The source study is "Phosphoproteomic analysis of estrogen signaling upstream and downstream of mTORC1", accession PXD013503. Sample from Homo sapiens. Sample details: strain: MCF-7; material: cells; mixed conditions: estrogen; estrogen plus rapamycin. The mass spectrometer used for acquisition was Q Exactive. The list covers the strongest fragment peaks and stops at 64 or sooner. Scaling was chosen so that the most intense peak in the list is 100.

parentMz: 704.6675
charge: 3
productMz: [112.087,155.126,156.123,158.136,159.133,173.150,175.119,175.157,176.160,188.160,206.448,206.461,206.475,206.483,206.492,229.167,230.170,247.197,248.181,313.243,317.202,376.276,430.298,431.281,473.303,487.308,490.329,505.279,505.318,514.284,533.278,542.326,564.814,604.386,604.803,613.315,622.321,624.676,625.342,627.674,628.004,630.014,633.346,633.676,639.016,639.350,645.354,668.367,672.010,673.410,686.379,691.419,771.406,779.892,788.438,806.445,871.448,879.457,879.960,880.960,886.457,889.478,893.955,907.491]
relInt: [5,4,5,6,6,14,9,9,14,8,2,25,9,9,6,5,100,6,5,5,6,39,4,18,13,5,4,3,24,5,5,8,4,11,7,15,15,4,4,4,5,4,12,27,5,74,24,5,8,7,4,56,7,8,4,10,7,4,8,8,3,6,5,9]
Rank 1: (+229.16)-SRS(+79.97)GSQGRTDS(+79.97)VEK(+229.16), 0.65 or (+229.16)-SRSGS(+79.97)QGRTDS(+79.97)VEK(+229.16), 0.25
From protein: Pre-mRNA-splicing factor 38B (PRPF38B, Q5VTL8)
Residues: 471-484
Neutral mass: 2110.981 Da
Fragment assignments (best match): R-NH3 immonium 112.087 | cleaved tag 230.170 | b1 317.202 | y1 376.276 | b2 473.303 | y2-H2O 487.308 | y2 505.318 | b8-H3PO4²⁺ 514.284 | b3-H3PO4 542.326 | y3 604.386 | b10-H3PO4²⁺ 622.321 | p-H3PO4³⁺ 672.010 | y4-H3PO4 673.410 | b5-H3PO4 686.379 | y5-H3PO4 788.438 | y6-H3PO4 889.478